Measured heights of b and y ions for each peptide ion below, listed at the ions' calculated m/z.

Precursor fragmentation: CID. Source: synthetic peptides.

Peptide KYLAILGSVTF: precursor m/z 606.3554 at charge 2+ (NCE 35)
267.134 : 0.38 (y2)
292.166 : 0.02 (b2)
295.189 : 0.01 (b5²⁺)
366.202 : 0.04 (y3)
380.242 : 0.01 (b7²⁺)
405.250 : 0.08 (b3)
423.758 : 0.02 (b8²⁺)
453.234 : 0.04 (y4)
473.292 : 0.03 (b9²⁺)
476.287 : 0.15 (b4)
510.256 : 0.36 (y5)
523.816 : 0.47 (b10²⁺)
589.371 : 1.00 (b5)
623.340 : 0.81 (y6)
702.455 : 0.60 (b6)
736.424 : 0.11 (y7)
759.476 : 0.07 (b7)
807.461 : 0.08 (y8)
846.508 : 0.10 (b8)
920.545 : 0.03 (y9)
945.577 : 0.55 (b9)
1046.625 : 0.32 (b10)
1083.609 : 0.01 (y10)

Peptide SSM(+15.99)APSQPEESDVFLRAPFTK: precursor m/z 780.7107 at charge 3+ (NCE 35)
282.163 : 0.01 (y5²⁺)
322.107 : 0.03 (b3)
360.214 : 0.01 (y6²⁺)
393.144 : 0.07 (b4)
395.229 : 0.01 (y3)
490.197 : 0.01 (b5)
490.290 : 0.01 (y8²⁺)
492.282 : 0.01 (y4)
539.824 : 0.02 (y9²⁺)
563.319 : 0.01 (y5)
577.229 : 0.01 (b6)
597.338 : 0.01 (y10²⁺)
705.287 : 0.04 (b7)
705.375 : 0.04 (y12²⁺)
719.420 : 0.01 (y6)
769.896 : 0.02 (y13²⁺)
802.340 : 0.01 (b8)
818.422 : 0.09 (y14²⁺)
882.452 : 0.01 (y15²⁺)
889.407 : 0.01 (b16²⁺)
924.925 : 0.01 (b17²⁺)
925.968 : 0.04 (y16²⁺)
931.383 : 0.01 (b9)
973.452 : 0.01 (b18²⁺)
974.494 : 1.00 (y17²⁺)
979.572 : 0.01 (y8)
1010.013 : 0.30 (y18²⁺)
1046.986 : 0.02 (b19²⁺)
1060.425 : 0.01 (b10)
1078.641 : 0.01 (y9)
1083.530 : 0.04 (y19²⁺)
1097.510 : 0.02 (b20²⁺)
1147.457 : 0.01 (b11)
1193.668 : 0.01 (y10)
1262.484 : 0.01 (b12)
1409.742 : 0.01 (y12)
1508.621 : 0.01 (b14)
1635.838 : 0.01 (y14)

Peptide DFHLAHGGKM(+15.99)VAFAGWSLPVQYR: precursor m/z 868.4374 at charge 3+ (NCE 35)
263.103 : 0.01 (b2)
283.158 : 0.01 (y4²⁺)
338.182 : 0.04 (y2)
361.174 : 0.01 (b6²⁺)
388.227 : 0.01 (y6²⁺)
400.162 : 0.07 (b3)
418.196 : 0.01 (b8²⁺)
431.743 : 0.01 (y7²⁺)
466.241 : 0.03 (y3)
482.243 : 0.01 (b9²⁺)
513.246 : 0.05 (b4)
553.293 : 0.01 (y9²⁺)
555.761 : 0.02 (b10²⁺)
565.309 : 0.02 (y4)
584.283 : 0.08 (b5)
605.295 : 0.05 (b11²⁺)
640.814 : 0.21 (b12²⁺)
662.346 : 0.89 (y11²⁺)
662.362 : 0.89 (y5)
714.348 : 0.24 (b13²⁺)
721.342 : 0.10 (b6)
747.399 : 0.03 (y13²⁺)
749.867 : 0.68 (b14²⁺)
775.446 : 0.33 (y6)
778.363 : 0.51 (b7)
778.377 : 0.51 (b15²⁺)
820.916 : 0.05 (y14²⁺)
835.385 : 0.09 (b8)
862.478 : 0.25 (y7)
871.417 : 0.01 (b16²⁺)
913.475 : 0.05 (y16²⁺)
914.933 : 0.44 (b17²⁺)
941.985 : 0.06 (y17²⁺)
963.480 : 0.17 (b9)
971.475 : 1.00 (b18²⁺)
1010.515 : 0.08 (y18²⁺)
1020.001 : 0.04 (b19²⁺)
1046.033 : 0.05 (y19²⁺)
1048.557 : 0.28 (y8)
1069.536 : 0.05 (b20²⁺)
1102.575 : 0.04 (y20²⁺)
1105.579 : 0.44 (y9)
1110.515 : 0.02 (b10)
1133.565 : 0.09 (b21²⁺)
1171.105 : 0.01 (y21²⁺)
1176.616 : 0.16 (y10)
1209.583 : 0.01 (b11)
1215.097 : 0.03 (b22²⁺)
1244.639 : 0.01 (y22²⁺)
1280.620 : 0.03 (b12)
1323.684 : 0.09 (y11)
1394.722 : 0.03 (y12)
1427.689 : 0.01 (b13)
1493.790 : 0.01 (y13)
1498.726 : 0.01 (b14)
1555.747 : 0.01 (b15)
1640.825 : 0.01 (y14)
1741.827 : 0.01 (b16)

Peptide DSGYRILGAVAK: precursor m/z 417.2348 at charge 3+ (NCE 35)
147.113 : 0.02 (y1)
159.113 : 0.01 (y3²⁺)
194.631 : 0.01 (y4²⁺)
203.066 : 0.09 (b2)
218.150 : 0.01 (y2)
223.142 : 0.01 (y5²⁺)
260.088 : 0.01 (b3)
279.684 : 0.03 (y6²⁺)
290.130 : 0.01 (b5²⁺)
317.218 : 0.07 (y3)
336.226 : 0.01 (y7²⁺)
346.672 : 0.03 (b6²⁺)
388.255 : 0.02 (y4)
403.214 : 0.10 (b7²⁺)
414.277 : 0.01 (y8²⁺)
423.151 : 0.01 (b4)
431.725 : 0.01 (b8²⁺)
445.277 : 0.33 (y5)
467.243 : 0.01 (b9²⁺)
495.808 : 0.07 (y9²⁺)
524.319 : 1.00 (y10²⁺)
552.296 : 0.01 (b11²⁺)
558.361 : 0.04 (y6)
567.835 : 0.03 (y11²⁺)
579.252 : 0.01 (b5)
671.445 : 0.01 (y7)
692.336 : 0.02 (b6)
805.420 : 0.01 (b7)
990.609 : 0.01 (y9)

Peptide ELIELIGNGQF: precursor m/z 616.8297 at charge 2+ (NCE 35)
243.134 : 0.04 (b2)
294.145 : 0.03 (y2)
351.166 : 0.01 (y3)
356.218 : 0.07 (b3)
465.209 : 0.01 (y4)
485.261 : 0.10 (b4)
522.231 : 0.71 (y5)
598.345 : 0.54 (b5)
635.315 : 0.31 (y6)
711.429 : 1.00 (b6)
748.399 : 0.11 (y7)
768.450 : 0.04 (b7)
877.441 : 0.06 (y8)
882.493 : 0.02 (b8)
939.515 : 0.02 (b9)
990.525 : 0.01 (y9)
1067.573 : 0.11 (b10)
1103.609 : 0.01 (y10)

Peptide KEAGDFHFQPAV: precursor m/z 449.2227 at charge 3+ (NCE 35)
165.095 : 0.01 (b3²⁺)
189.123 : 0.01 (y2)
251.119 : 0.01 (b5²⁺)
258.145 : 0.01 (b2)
286.176 : 0.06 (y3)
324.653 : 0.01 (b6²⁺)
329.182 : 0.01 (b3)
349.685 : 0.01 (y6²⁺)
386.203 : 0.01 (b4)
393.182 : 0.01 (b7²⁺)
414.235 : 0.01 (y4)
423.219 : 0.01 (y7²⁺)
480.732 : 0.01 (y8²⁺)
501.230 : 0.01 (b5)
509.243 : 0.01 (y9²⁺)
530.746 : 0.44 (b9²⁺)
561.303 : 0.01 (y5)
579.272 : 0.03 (b10²⁺)
609.283 : 0.01 (y11²⁺)
614.791 : 1.00 (b11²⁺)
648.299 : 0.01 (b6)
698.362 : 0.01 (y6)
785.358 : 0.01 (b7)
845.430 : 0.01 (y7)
932.426 : 0.01 (b8)
1060.485 : 0.01 (b9)
1157.537 : 0.01 (b10)

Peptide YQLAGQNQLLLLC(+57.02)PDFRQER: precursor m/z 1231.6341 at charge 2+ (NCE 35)
405.213 : 0.04 (b3)
432.220 : 0.05 (y3)
476.250 : 0.06 (b4)
533.272 : 0.07 (b5)
588.321 : 0.05 (y4)
661.330 : 0.04 (b6)
723.880 : 0.06 (y11²⁺)
735.390 : 1.00 (y5)
775.373 : 0.09 (b7)
780.422 : 0.06 (y12²⁺)
844.451 : 0.06 (y13²⁺)
850.417 : 0.02 (y6)
901.473 : 0.06 (y14²⁺)
903.432 : 0.07 (b8)
947.469 : 0.10 (y7)
965.502 : 0.09 (y15²⁺)
994.013 : 0.05 (y16²⁺)
1016.516 : 0.11 (b9)
1029.531 : 0.16 (y17²⁺)
1080.057 : 0.03 (b18²⁺)
1086.073 : 0.22 (y18²⁺)
1107.500 : 0.11 (y8)
1129.600 : 0.11 (b10)
1144.578 : 0.08 (b19²⁺)
1150.102 : 0.09 (y19²⁺)
1220.584 : 0.06 (y9)
1242.684 : 0.08 (b11)
1333.668 : 0.06 (y10)
1355.768 : 0.26 (b12)
1446.752 : 0.04 (y11)
1515.799 : 0.11 (b13)
1559.836 : 0.03 (y12)
1612.852 : 0.01 (b14)
1687.895 : 0.02 (y13)
1727.879 : 0.21 (b15)
1987.018 : 0.01 (y16)

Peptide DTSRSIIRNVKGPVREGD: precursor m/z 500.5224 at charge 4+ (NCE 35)
191.066 : 0.01 (y2)
217.082 : 0.03 (b2)
230.611 : 0.01 (b4²⁺)
274.127 : 0.01 (b5²⁺)
286.487 : 0.01 (y8³⁺)
288.143 : 0.01 (y5²⁺)
304.114 : 0.01 (b3)
310.510 : 0.01 (b8³⁺)
319.510 : 0.01 (y9³⁺)
320.109 : 0.01 (y3)
330.669 : 0.02 (b6²⁺)
336.669 : 0.43 (y6²⁺)
348.525 : 0.01 (b9³⁺)
357.524 : 0.01 (y10³⁺)
365.180 : 0.51 (y7²⁺)
387.211 : 0.01 (b7²⁺)
424.246 : 0.02 (b11³⁺)
429.227 : 0.02 (y8²⁺)
443.253 : 0.27 (b12³⁺)
447.253 : 0.03 (y12³⁺)
465.262 : 0.06 (b8²⁺)
475.604 : 0.04 (b13³⁺)
476.210 : 0.26 (y4)
508.627 : 0.03 (b14³⁺)
522.283 : 0.29 (b9²⁺)
535.783 : 0.02 (y10²⁺)
547.247 : 0.03 (b5)
560.660 : 0.09 (b15³⁺)
565.992 : 0.02 (y15³⁺)
571.817 : 0.42 (b10²⁺)
575.278 : 0.38 (y5)
595.003 : 0.18 (y16³⁺)
603.674 : 0.02 (b16³⁺)
613.834 : 0.06 (y11²⁺)
622.682 : 0.18 (b17³⁺)
628.685 : 0.08 (y17³⁺)
635.865 : 1.00 (b11²⁺)
660.331 : 0.05 (b6)
664.376 : 0.15 (b12²⁺)
670.376 : 0.04 (y12²⁺)
672.331 : 0.25 (y6)
726.918 : 0.01 (y13²⁺)
729.353 : 0.65 (y7)
770.434 : 0.02 (y14²⁺)
773.415 : 0.01 (b7)
840.487 : 0.01 (b15²⁺)
857.448 : 0.01 (y8)
956.516 : 0.01 (y9)
1043.559 : 0.01 (b9)
1070.559 : 0.01 (y10)
1142.628 : 0.01 (b10)

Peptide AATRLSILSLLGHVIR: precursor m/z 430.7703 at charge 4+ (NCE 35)
143.081 : 0.03 (b2)
175.119 : 0.04 (y1)
175.448 : 0.04 (y4³⁺)
194.139 : 0.01 (y3²⁺)
194.455 : 0.01 (y5³⁺)
200.619 : 0.01 (b4²⁺)
232.150 : 0.01 (y6³⁺)
244.129 : 0.04 (b3)
257.161 : 0.04 (b5²⁺)
269.845 : 0.03 (y7³⁺)
288.203 : 0.03 (y2)
291.180 : 0.14 (y5²⁺)
298.855 : 0.06 (y8³⁺)
336.550 : 0.37 (y9³⁺)
347.722 : 0.17 (y6²⁺)
357.219 : 0.13 (b7²⁺)
374.245 : 0.16 (y10³⁺)
387.271 : 0.20 (y3)
400.230 : 0.10 (b4)
403.256 : 0.62 (y11³⁺)
404.264 : 0.41 (y7²⁺)
447.780 : 0.84 (y8²⁺)
457.277 : 0.05 (b9²⁺)
492.984 : 0.06 (y13³⁺)
504.322 : 0.44 (y9²⁺)
513.314 : 0.04 (b5)
513.819 : 0.03 (b10²⁺)
515.987 : 0.04 (b15³⁺)
526.667 : 1.00 (y14³⁺)
550.346 : 0.17 (y15³⁺)
560.864 : 0.22 (y10²⁺)
581.352 : 0.05 (y5)
600.346 : 0.06 (b6)
604.380 : 0.04 (y11²⁺)
667.401 : 0.01 (b13²⁺)
694.436 : 0.01 (y6)
713.430 : 0.13 (b7)
826.515 : 0.02 (b8)
913.547 : 0.01 (b9)
1026.631 : 0.01 (b10)

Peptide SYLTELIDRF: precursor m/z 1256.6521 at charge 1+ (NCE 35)
364.187 : 0.01 (b3)
437.214 : 0.06 (y3)
465.234 : 0.03 (b4)
550.298 : 0.06 (y4)
594.277 : 0.10 (b5)
663.382 : 0.93 (y5)
707.361 : 0.20 (b6)
792.425 : 0.09 (y6)
820.445 : 0.09 (b7)
893.473 : 0.11 (y7)
935.472 : 0.05 (b8)
1006.557 : 0.13 (y8)
1091.573 : 1.00 (b9)
1169.620 : 0.06 (y9)

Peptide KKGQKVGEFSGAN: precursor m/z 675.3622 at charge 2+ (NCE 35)
257.197 : 0.03 (b2)
261.119 : 0.01 (y3)
314.219 : 0.02 (b3)
335.224 : 0.01 (b6²⁺)
348.151 : 0.03 (y4)
428.256 : 0.02 (b8²⁺)
442.277 : 0.06 (b4)
495.220 : 0.08 (y5)
501.790 : 0.04 (b9²⁺)
545.306 : 0.15 (b10²⁺)
547.267 : 0.01 (y11²⁺)
570.372 : 0.13 (b5)
573.817 : 0.16 (b11²⁺)
609.336 : 1.00 (b12²⁺)
611.315 : 0.58 (y12²⁺)
624.262 : 0.03 (y6)
669.441 : 0.08 (b6)
681.284 : 0.01 (y7)
726.462 : 0.03 (b7)
780.352 : 0.06 (y8)
855.505 : 0.23 (b8)
908.447 : 0.06 (y9)
1002.573 : 0.16 (b9)
1036.506 : 0.02 (y10)
1089.605 : 0.06 (b10)
1093.527 : 0.29 (y11)
1146.627 : 0.01 (b11)
1217.664 : 0.01 (b12)
1221.622 : 0.05 (y12)

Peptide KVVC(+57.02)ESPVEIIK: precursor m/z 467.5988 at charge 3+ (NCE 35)
147.113 : 0.02 (y1)
187.144 : 0.01 (y3²⁺)
228.171 : 0.02 (b2)
244.138 : 0.02 (b4²⁺)
260.197 : 0.02 (y2)
301.200 : 0.01 (y5²⁺)
308.660 : 0.07 (b5²⁺)
327.239 : 0.11 (b3)
349.726 : 0.91 (y6²⁺)
352.176 : 0.77 (b6²⁺)
373.281 : 0.03 (y3)
393.242 : 0.12 (y7²⁺)
400.702 : 0.04 (b7²⁺)
450.236 : 0.07 (b8²⁺)
457.763 : 0.04 (y8²⁺)
487.270 : 0.06 (b4)
502.324 : 0.07 (y4)
514.758 : 0.03 (b9²⁺)
537.779 : 0.06 (y9²⁺)
571.300 : 0.09 (b10²⁺)
587.313 : 0.03 (y10²⁺)
601.392 : 0.08 (y5)
616.312 : 0.22 (b5)
627.842 : 0.11 (b11²⁺)
636.847 : 0.02 (y11²⁺)
698.445 : 1.00 (y6)
703.344 : 0.32 (b6)
785.477 : 0.08 (y7)
899.466 : 0.01 (b8)
914.519 : 0.01 (y8)
1028.508 : 0.01 (b9)
1074.550 : 0.01 (y9)
1141.592 : 0.01 (b10)

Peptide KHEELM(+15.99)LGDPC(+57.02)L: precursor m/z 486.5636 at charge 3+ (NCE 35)
198.106 : 0.01 (b3²⁺)
266.161 : 0.01 (b2)
292.133 : 0.01 (y2)
389.185 : 0.02 (y3)
392.687 : 0.01 (b6²⁺)
395.204 : 0.15 (b3)
449.229 : 0.01 (b7²⁺)
477.739 : 0.08 (b8²⁺)
504.212 : 0.01 (y4)
535.253 : 0.09 (b9²⁺)
561.234 : 0.01 (y5)
583.779 : 0.04 (b10²⁺)
637.330 : 0.01 (b5)
663.794 : 1.00 (b11²⁺)
665.294 : 0.07 (y11²⁺)
674.318 : 0.01 (y6)
784.366 : 0.01 (b6)
821.353 : 0.01 (y7)
897.450 : 0.01 (b7)
954.471 : 0.01 (b8)
1069.498 : 0.01 (b9)

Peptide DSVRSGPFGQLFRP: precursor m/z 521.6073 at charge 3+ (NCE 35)
203.066 : 0.07 (b2)
210.124 : 0.01 (y3²⁺)
266.666 : 0.03 (y4²⁺)
272.172 : 0.15 (y2)
273.138 : 0.03 (b5²⁺)
301.648 : 0.02 (b6²⁺)
302.135 : 0.03 (b3)
330.695 : 0.07 (y5²⁺)
350.175 : 0.12 (b7²⁺)
359.206 : 0.06 (y6²⁺)
419.240 : 0.88 (y3)
423.709 : 0.14 (b8²⁺)
452.220 : 0.18 (b9²⁺)
458.236 : 0.16 (b4)
481.266 : 0.14 (y8²⁺)
509.777 : 0.29 (y9²⁺)
516.249 : 0.01 (b10²⁺)
532.324 : 0.47 (y4)
545.268 : 0.07 (b5)
553.293 : 0.07 (y10²⁺)
572.791 : 0.58 (b11²⁺)
602.289 : 0.33 (b6)
631.344 : 0.13 (y11²⁺)
646.325 : 0.23 (b12²⁺)
660.383 : 0.20 (y5)
680.878 : 0.17 (y12²⁺)
699.342 : 0.05 (b7)
717.404 : 0.14 (y6)
724.376 : 1.00 (b13²⁺)
724.394 : 1.00 (y13²⁺)
846.410 : 0.16 (b8)
864.473 : 0.03 (y7)
903.432 : 0.06 (b9)
961.525 : 0.01 (y8)
1018.547 : 0.01 (y9)
1031.490 : 0.05 (b10)
1144.575 : 0.01 (b11)